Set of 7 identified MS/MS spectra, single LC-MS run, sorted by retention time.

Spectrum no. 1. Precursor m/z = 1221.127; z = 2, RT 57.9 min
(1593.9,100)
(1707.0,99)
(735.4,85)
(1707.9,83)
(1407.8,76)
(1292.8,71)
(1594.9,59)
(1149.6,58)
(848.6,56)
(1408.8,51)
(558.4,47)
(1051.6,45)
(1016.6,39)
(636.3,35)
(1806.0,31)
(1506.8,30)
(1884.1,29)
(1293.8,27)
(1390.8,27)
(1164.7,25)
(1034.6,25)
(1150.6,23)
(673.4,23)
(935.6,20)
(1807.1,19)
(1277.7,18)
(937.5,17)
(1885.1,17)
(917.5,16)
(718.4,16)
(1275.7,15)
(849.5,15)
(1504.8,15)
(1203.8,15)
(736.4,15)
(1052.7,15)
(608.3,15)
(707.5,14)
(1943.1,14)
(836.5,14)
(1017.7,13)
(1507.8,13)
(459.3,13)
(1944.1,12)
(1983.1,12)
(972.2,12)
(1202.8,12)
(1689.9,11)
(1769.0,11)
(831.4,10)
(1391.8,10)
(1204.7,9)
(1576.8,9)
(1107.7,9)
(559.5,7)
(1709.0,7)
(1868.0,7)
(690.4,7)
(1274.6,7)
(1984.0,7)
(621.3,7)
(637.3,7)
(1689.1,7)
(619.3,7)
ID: NLAEAHVLSVDQLNTYDVVNAR
P(correct): 99%
Protein's organism: Cutibacterium granulosum; Precursor neutral mass: 2440.239 Da
Fragment ions:
(1593.9,100) y14
(1707.0,99) y15
(735.4,85) b7
(1707.9,83) y15 13C
(1407.8,76) y12
(1292.8,71) y11
(1594.9,59) y14 13C
(1149.6,58) b11
(848.6,56) b8
(1408.8,51) y12 13C
(558.4,47) y5
(1051.6,45) y9
(1016.6,39) b10-H2O
(636.3,35) b6
(1806.0,31) y16
(1506.8,30) y13
(1884.1,29) b17
(1293.8,27) y11 13C
(1390.8,27) b13
(1164.7,25) y10
(1034.6,25) b10
(1150.6,23) b11 13C
(673.4,23) y6
(935.6,20) b9
(1807.1,19) y16 13C
(1277.7,18) b12
(937.5,17) y8
(1885.1,17) b17 13C
(917.5,16) b9-H2O
(718.4,16) b7-NH3
(1275.7,15) y11-NH3
(849.5,15) b8 13C
(1504.8,15) b14
(1203.8,15) n/a
(736.4,15) b7 13C
(1052.7,15) y9 13C
(608.3,15) a6
(707.5,14) a7
(1943.1,14) y17
(836.5,14) y7
(1017.7,13) n/a
(1507.8,13) y13 13C
(459.3,13) y4
(1944.1,12) y17 13C
(1983.1,12) b18
(972.2,12) y17^2+
(1202.8,12) n/a
(1689.9,11) y15-NH3
(1769.0,11) b16
(831.4,10) b8-NH3
(1391.8,10) b13 13C
(1204.7,9) n/a
(1576.8,9) y14-NH3
(1107.7,9) y20^2+
(559.5,7) y5 13C
(1709.0,7) n/a
(1868.0,7) n/a
(690.4,7) n/a
(1274.6,7) y11-H2O
(1984.0,7) b18 13C
(621.3,7) n/a
(637.3,7) b6 13C
(1689.1,7) y15-H2O
(619.3,7) b6-NH3

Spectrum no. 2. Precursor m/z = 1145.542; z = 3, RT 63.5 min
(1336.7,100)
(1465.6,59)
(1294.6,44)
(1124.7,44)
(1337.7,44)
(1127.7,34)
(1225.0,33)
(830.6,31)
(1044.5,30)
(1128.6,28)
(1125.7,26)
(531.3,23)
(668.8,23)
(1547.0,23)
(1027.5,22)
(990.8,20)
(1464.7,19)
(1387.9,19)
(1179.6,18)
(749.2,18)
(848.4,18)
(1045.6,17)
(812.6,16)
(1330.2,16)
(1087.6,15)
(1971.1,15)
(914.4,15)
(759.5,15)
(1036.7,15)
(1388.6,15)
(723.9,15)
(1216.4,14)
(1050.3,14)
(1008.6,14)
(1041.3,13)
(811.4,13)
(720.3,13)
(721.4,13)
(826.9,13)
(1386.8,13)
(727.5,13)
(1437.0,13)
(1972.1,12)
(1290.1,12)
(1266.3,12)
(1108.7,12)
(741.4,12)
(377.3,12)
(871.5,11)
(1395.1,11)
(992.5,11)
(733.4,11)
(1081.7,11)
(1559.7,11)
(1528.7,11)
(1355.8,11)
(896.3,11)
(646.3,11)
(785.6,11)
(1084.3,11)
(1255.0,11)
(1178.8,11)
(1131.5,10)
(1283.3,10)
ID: GATIYGTLAGSGISADAHDIVQPDPSGYGQASAMR
P(correct): 90%
Precursor neutral mass: 3433.604 Da
Fragment ions:
(1336.7,100) y13
(1465.6,59) y30^2+
(1294.6,44) y26^2+
(1124.7,44) y11
(1337.7,44) y13 13C
(1127.7,34) n/a
(1225.0,33) n/a
(830.6,31) b9-H2O
(1044.5,30) n/a
(1128.6,28) n/a
(1125.7,26) y11 13C
(531.3,23) n/a
(668.8,23) y13^2+
(1547.0,23) y31^2+
(1027.5,22) y10
(990.8,20) n/a
(1464.7,19) y14
(1387.9,19) n/a
(1179.6,18) n/a
(749.2,18) n/a
(848.4,18) b9
(1045.6,17) n/a
(812.6,16) n/a
(1330.2,16) n/a
(1087.6,15) n/a
(1971.1,15) b21
(914.4,15) n/a
(759.5,15) b8-H2O
(1036.7,15) n/a
(1388.6,15) n/a
(723.9,15) n/a
(1216.4,14) n/a
(1050.3,14) b22^2+
(1008.6,14) n/a
(1041.3,13) n/a
(811.4,13) n/a
(720.3,13) y7
(721.4,13) n/a
(826.9,13) n/a
(1386.8,13) b29^2+
(727.5,13) n/a
(1437.0,13) y29^2+
(1972.1,12) b21 13C
(1290.1,12) n/a
(1266.3,12) n/a
(1108.7,12) n/a
(741.4,12) n/a
(377.3,12) y3
(871.5,11) n/a
(1395.1,11) n/a
(992.5,11) b11
(733.4,11) n/a
(1081.7,11) n/a
(1559.7,11) n/a
(1528.7,11) n/a
(1355.8,11) n/a
(896.3,11) y17^2+
(646.3,11) b7-H2O or y6-NH3
(785.6,11) n/a
(1084.3,11) n/a
(1255.0,11) n/a
(1178.8,11) n/a
(1131.5,10) n/a
(1283.3,10) n/a

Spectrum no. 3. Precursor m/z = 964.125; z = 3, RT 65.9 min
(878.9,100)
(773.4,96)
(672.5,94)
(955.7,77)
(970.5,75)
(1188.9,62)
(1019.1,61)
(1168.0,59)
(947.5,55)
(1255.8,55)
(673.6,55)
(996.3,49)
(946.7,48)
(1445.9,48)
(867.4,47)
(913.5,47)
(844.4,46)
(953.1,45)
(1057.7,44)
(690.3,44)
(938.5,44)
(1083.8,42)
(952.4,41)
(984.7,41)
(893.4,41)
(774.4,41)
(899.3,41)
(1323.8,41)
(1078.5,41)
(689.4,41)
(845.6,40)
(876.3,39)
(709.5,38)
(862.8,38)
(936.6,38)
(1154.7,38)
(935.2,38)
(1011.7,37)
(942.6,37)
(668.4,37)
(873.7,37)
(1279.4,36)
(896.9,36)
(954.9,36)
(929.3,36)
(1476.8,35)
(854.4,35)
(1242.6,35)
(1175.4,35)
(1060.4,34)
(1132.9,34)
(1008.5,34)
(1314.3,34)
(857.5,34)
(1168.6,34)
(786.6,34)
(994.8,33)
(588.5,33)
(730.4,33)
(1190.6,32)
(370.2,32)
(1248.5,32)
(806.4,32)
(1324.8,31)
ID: VM[Oxidation]SADDAAGLIKDGDQIGFGGFTGSGYPK
P(correct): 90%
Precursor neutral mass: 2889.353 Da
Fragment ions:
(878.9,100) n/a
(773.4,96) n/a
(672.5,94) n/a
(955.7,77) n/a
(970.5,75) y10
(1188.9,62) n/a
(1019.1,61) n/a
(1168.0,59) n/a
(947.5,55) b10
(1255.8,55) n/a
(673.6,55) n/a
(996.3,49) n/a
(946.7,48) n/a
(1445.9,48) n/a
(867.4,47) n/a
(913.5,47) y9
(844.4,46) n/a
(953.1,45) n/a
(1057.7,44) y21^2+
(690.3,44) n/a
(938.5,44) n/a
(1083.8,42) n/a
(952.4,41) n/a
(984.7,41) n/a
(893.4,41) n/a
(774.4,41) n/a
(899.3,41) n/a
(1323.8,41) n/a
(1078.5,41) n/a
(689.4,41) n/a
(845.6,40) n/a
(876.3,39) n/a
(709.5,38) y7
(862.8,38) n/a
(936.6,38) n/a
(1154.7,38) n/a
(935.2,38) n/a
(1011.7,37) n/a
(942.6,37) n/a
(668.4,37) n/a
(873.7,37) n/a
(1279.4,36) y26^2+
(896.9,36) n/a
(954.9,36) n/a
(929.3,36) n/a
(1476.8,35) n/a
(854.4,35) n/a
(1242.6,35) b26^2+
(1175.4,35) n/a
(1060.4,34) n/a
(1132.9,34) n/a
(1008.5,34) n/a
(1314.3,34) n/a
(857.5,34) n/a
(1168.6,34) n/a
(786.6,34) n/a
(994.8,33) n/a
(588.5,33) n/a
(730.4,33) n/a
(1190.6,32) n/a
(370.2,32) n/a
(1248.5,32) n/a
(806.4,32) n/a
(1324.8,31) n/a

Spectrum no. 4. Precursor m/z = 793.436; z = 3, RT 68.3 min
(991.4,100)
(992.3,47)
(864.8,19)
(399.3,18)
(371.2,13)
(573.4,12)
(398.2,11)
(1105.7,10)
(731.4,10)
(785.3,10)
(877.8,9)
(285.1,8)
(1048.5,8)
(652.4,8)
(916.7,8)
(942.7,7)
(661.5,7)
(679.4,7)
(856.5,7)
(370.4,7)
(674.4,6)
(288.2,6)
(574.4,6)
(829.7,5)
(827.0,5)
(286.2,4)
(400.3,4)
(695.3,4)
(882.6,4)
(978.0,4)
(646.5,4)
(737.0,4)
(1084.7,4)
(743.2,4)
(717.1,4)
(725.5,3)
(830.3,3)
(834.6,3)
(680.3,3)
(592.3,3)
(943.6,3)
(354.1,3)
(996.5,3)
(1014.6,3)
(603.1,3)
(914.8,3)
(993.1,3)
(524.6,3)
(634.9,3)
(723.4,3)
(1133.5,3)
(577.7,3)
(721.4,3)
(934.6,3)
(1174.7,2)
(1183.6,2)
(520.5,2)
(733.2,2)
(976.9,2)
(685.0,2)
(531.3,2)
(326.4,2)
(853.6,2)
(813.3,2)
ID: GINLPGVAVSIPALTEKDEADLR
P(correct): 90%
Precursor neutral mass: 2377.286 Da
Fragment ions:
(991.4,100) y19^2+
(992.3,47) n/a
(864.8,19) y16^2+
(399.3,18) n/a
(371.2,13) n/a
(573.4,12) n/a
(398.2,11) b4
(1105.7,10) n/a
(731.4,10) n/a
(785.3,10) n/a
(877.8,9) n/a
(285.1,8) b3
(1048.5,8) n/a
(652.4,8) n/a
(916.7,8) n/a
(942.7,7) y18^2+
(661.5,7) n/a
(679.4,7) y12^2+
(856.5,7) n/a
(370.4,7) n/a
(674.4,6) n/a
(288.2,6) y2
(574.4,6) n/a
(829.7,5) n/a
(827.0,5) n/a
(286.2,4) n/a
(400.3,4) n/a
(695.3,4) n/a
(882.6,4) n/a
(978.0,4) n/a
(646.5,4) n/a
(737.0,4) n/a
(1084.7,4) n/a
(743.2,4) n/a
(717.1,4) n/a
(725.5,3) n/a
(830.3,3) n/a
(834.6,3) n/a
(680.3,3) n/a
(592.3,3) n/a
(943.6,3) n/a
(354.1,3) n/a
(996.5,3) n/a
(1014.6,3) n/a
(603.1,3) n/a
(914.8,3) n/a
(993.1,3) n/a
(524.6,3) n/a
(634.9,3) n/a
(723.4,3) n/a
(1133.5,3) n/a
(577.7,3) n/a
(721.4,3) n/a
(934.6,3) n/a
(1174.7,2) n/a
(1183.6,2) n/a
(520.5,2) n/a
(733.2,2) n/a
(976.9,2) n/a
(685.0,2) n/a
(531.3,2) n/a
(326.4,2) n/a
(853.6,2) n/a
(813.3,2) n/a

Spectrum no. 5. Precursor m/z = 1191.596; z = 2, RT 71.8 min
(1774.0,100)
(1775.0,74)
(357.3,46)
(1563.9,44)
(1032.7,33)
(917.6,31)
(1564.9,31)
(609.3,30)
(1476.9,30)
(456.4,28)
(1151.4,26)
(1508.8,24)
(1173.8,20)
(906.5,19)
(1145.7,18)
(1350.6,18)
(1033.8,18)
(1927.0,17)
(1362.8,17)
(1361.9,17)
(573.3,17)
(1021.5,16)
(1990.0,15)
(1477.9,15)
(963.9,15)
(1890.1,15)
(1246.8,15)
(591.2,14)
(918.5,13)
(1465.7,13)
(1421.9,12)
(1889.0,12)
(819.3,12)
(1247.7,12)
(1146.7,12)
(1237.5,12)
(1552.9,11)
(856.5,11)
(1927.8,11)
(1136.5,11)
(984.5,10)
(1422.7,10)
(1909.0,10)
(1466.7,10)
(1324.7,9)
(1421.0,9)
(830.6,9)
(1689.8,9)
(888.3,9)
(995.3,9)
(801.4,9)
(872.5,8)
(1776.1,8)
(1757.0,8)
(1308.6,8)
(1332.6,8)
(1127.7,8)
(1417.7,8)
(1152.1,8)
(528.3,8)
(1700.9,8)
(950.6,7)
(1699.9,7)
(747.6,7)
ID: AGYTTDPLSDDTLDSFQVVPIK
P(correct): 99%
Precursor neutral mass: 2381.177 Da
Fragment ions:
(1774.0,100) y16
(1775.0,74) y16 13C
(357.3,46) y3
(1563.9,44) y14
(1032.7,33) y9
(917.6,31) y8
(1564.9,31) y14 13C
(609.3,30) b6
(1476.9,30) y13
(456.4,28) y4
(1151.4,26) n/a
(1508.8,24) n/a
(1173.8,20) n/a
(906.5,19) b9
(1145.7,18) y10
(1350.6,18) b13
(1033.8,18) y9 13C
(1927.0,17) b18
(1362.8,17) y12 13C
(1361.9,17) y12
(573.3,17) n/a
(1021.5,16) b10
(1990.0,15) y18
(1477.9,15) y13 13C
(963.9,15) n/a
(1890.1,15) y17 13C
(1246.8,15) y11
(591.2,14) b6-H2O
(918.5,13) y8 13C
(1465.7,13) b14
(1421.9,12) n/a
(1889.0,12) y17
(819.3,12) b8
(1247.7,12) y11 13C
(1146.7,12) y10 13C
(1237.5,12) b12
(1552.9,11) b15
(856.5,11) n/a
(1927.8,11) b18 13C
(1136.5,11) b11
(984.5,10) n/a
(1422.7,10) n/a
(1909.0,10) b18-H2O
(1466.7,10) b14 13C
(1324.7,9) n/a
(1421.0,9) n/a
(830.6,9) y7
(1689.8,9) n/a
(888.3,9) n/a
(995.3,9) n/a
(801.4,9) b8-H2O
(872.5,8) n/a
(1776.1,8) n/a
(1757.0,8) y16-NH3
(1308.6,8) n/a
(1332.6,8) b13-H2O
(1127.7,8) y20^2+ or y10-H2O
(1417.7,8) n/a
(1152.1,8) n/a
(528.3,8) n/a
(1700.9,8) b16 13C
(950.6,7) n/a
(1699.9,7) b16
(747.6,7) n/a

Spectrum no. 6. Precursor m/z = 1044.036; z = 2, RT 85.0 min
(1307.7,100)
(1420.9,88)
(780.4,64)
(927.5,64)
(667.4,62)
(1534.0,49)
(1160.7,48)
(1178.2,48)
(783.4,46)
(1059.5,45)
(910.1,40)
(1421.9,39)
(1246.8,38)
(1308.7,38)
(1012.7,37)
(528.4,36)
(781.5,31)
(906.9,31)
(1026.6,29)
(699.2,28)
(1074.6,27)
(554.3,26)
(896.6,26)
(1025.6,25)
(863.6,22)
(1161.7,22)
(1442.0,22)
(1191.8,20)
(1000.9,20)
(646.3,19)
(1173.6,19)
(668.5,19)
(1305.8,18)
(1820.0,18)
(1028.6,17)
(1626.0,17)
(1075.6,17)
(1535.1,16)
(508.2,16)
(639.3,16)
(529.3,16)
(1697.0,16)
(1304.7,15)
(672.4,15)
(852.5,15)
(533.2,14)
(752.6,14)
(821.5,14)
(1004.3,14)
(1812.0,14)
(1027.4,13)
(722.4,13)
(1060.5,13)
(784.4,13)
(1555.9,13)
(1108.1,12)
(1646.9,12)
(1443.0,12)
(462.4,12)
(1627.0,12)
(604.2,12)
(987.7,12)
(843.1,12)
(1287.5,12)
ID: MHDGLLLFTYLHLAADEK
P(correct): 99%
Protein's organism: Cutibacterium granulosum; Precursor neutral mass: 2086.057 Da
Fragment ions:
(1307.7,100) y11
(1420.9,88) y12
(780.4,64) b7
(927.5,64) b8
(667.4,62) b6
(1534.0,49) y13
(1160.7,48) y10
(1178.2,48) n/a
(783.4,46) y7
(1059.5,45) y9
(910.1,40) y16^2+
(1421.9,39) y12 13C
(1246.8,38) n/a
(1308.7,38) y11 13C
(1012.7,37) n/a
(528.4,36) n/a
(781.5,31) b7 13C
(906.9,31) n/a
(1026.6,29) n/a
(699.2,28) n/a
(1074.6,27) n/a
(554.3,26) b5
(896.6,26) y8
(1025.6,25) n/a
(863.6,22) n/a
(1161.7,22) y10 13C
(1442.0,22) n/a
(1191.8,20) n/a
(1000.9,20) n/a
(646.3,19) y6
(1173.6,19) b10-H2O
(668.5,19) b6 13C
(1305.8,18) n/a
(1820.0,18) n/a
(1028.6,17) b9
(1626.0,17) b14
(1075.6,17) n/a
(1535.1,16) y13 13C
(508.2,16) n/a
(639.3,16) n/a
(529.3,16) n/a
(1697.0,16) b15
(1304.7,15) b11
(672.4,15) n/a
(852.5,15) y15^2+
(533.2,14) y5
(752.6,14) n/a
(821.5,14) n/a
(1004.3,14) n/a
(1812.0,14) b16
(1027.4,13) n/a
(722.4,13) n/a
(1060.5,13) y9 13C
(784.4,13) y7 13C
(1555.9,13) n/a
(1108.1,12) n/a
(1646.9,12) y14
(1443.0,12) n/a
(462.4,12) y4
(1627.0,12) b14 13C
(604.2,12) n/a
(987.7,12) n/a
(843.1,12) n/a
(1287.5,12) n/a

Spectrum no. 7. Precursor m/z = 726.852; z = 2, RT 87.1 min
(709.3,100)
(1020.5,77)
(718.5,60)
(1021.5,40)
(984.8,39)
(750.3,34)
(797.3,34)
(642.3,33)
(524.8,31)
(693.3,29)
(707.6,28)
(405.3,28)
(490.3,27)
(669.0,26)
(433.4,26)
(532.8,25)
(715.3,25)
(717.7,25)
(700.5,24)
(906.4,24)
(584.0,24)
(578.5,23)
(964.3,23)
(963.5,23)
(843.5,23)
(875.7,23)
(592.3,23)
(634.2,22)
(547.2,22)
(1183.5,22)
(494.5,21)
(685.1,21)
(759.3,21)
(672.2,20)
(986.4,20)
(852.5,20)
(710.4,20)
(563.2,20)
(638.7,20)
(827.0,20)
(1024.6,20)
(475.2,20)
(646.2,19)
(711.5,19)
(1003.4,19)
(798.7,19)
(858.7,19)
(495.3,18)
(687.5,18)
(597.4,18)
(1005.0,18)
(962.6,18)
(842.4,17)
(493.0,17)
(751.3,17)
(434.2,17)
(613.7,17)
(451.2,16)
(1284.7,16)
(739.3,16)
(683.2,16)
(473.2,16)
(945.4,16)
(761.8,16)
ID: VAVYGGGNTAMDAAR
P(correct): 99%
Precursor neutral mass: 1451.689 Da
Fragment ions:
(709.3,100) n/a
(1020.5,77) y11
(718.5,60) n/a
(1021.5,40) n/a
(984.8,39) n/a
(750.3,34) n/a
(797.3,34) n/a
(642.3,33) n/a
(524.8,31) n/a
(693.3,29) n/a
(707.6,28) n/a
(405.3,28) a4
(490.3,27) b5
(669.0,26) n/a
(433.4,26) b4
(532.8,25) n/a
(715.3,25) n/a
(717.7,25) n/a
(700.5,24) n/a
(906.4,24) y9
(584.0,24) n/a
(578.5,23) n/a
(964.3,23) n/a
(963.5,23) y10
(843.5,23) n/a
(875.7,23) n/a
(592.3,23) y12^2+
(634.2,22) y6
(547.2,22) b6
(1183.5,22) y12
(494.5,21) n/a
(685.1,21) n/a
(759.3,21) n/a
(672.2,20) n/a
(986.4,20) n/a
(852.5,20) n/a
(710.4,20) n/a
(563.2,20) y5
(638.7,20) n/a
(827.0,20) n/a
(1024.6,20) n/a
(475.2,20) n/a
(646.2,19) n/a
(711.5,19) n/a
(1003.4,19) n/a
(798.7,19) n/a
(858.7,19) n/a
(495.3,18) n/a
(687.5,18) n/a
(597.4,18) n/a
(1005.0,18) n/a
(962.6,18) n/a
(842.4,17) n/a
(493.0,17) n/a
(751.3,17) n/a
(434.2,17) n/a
(613.7,17) n/a
(451.2,16) n/a
(1284.7,16) n/a
(739.3,16) n/a
(683.2,16) n/a
(473.2,16) n/a
(945.4,16) n/a
(761.8,16) n/a

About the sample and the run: The analysed material came from Cutibacterium granulosum DSM 20700. Digested with trypsin. Peptides were fragmented with CID and the spectra were recorded on Orbitrap Fusion Lumos. MS2 resolution: low (0.5 m/z tolerance).